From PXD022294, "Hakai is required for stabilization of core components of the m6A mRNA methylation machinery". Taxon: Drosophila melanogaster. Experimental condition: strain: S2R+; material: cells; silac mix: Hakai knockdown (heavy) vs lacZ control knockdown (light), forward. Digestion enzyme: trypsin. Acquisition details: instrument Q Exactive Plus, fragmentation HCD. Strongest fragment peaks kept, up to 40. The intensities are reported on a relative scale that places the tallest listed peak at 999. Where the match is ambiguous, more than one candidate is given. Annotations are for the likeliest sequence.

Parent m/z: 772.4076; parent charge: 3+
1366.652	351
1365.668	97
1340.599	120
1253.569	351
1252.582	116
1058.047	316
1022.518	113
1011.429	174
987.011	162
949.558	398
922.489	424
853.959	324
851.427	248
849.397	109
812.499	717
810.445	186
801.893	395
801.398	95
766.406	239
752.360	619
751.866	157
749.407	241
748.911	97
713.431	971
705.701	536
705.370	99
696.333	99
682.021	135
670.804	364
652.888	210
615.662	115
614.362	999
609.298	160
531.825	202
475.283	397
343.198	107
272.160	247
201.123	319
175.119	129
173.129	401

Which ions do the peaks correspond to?
m/z 175.119: y1 +R
m/z 614.362: y5
m/z 713.431: y6 +V
m/z 812.499: y7 +V
m/z 949.558: y8 +H
m/z 475.283: y8 2+
m/z 531.825: y9 2+ +I
m/z 652.888: y11 2+ +LE
m/z 810.445: y14 2+ +AQ[Deamidated]D
m/z 853.959: y15 2+ +S
m/z 922.489: y16 2+ +H
m/z 987.011: y17 2+ +E
m/z 1022.518: y18 2+ +A
m/z 682.021: y18 3+
m/z 1058.047: y19 2+ +A
m/z 705.701: y19 3+
m/z 201.123: b2 +TV
m/z 272.160: b3 +A
m/z 343.198: b4 +A
m/z 609.298: b6 +EH
m/z 696.333: b7 +S
m/z 1011.429: b10 +AQ[Deamidated]D
m/z 1253.569: b12 +LE
m/z 1366.652: b13 +I
m/z 752.360: b14 2+ +H
m/z 801.893: b15 2+ +V
m/z 851.427: b16 2+ +V
m/z 173.129: a2
m/z 766.406: parent-H2O 3+

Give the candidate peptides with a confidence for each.
TVAAEHSAQ[Deamidated]DLEIHVVPTLQR
Chance of being right: 95%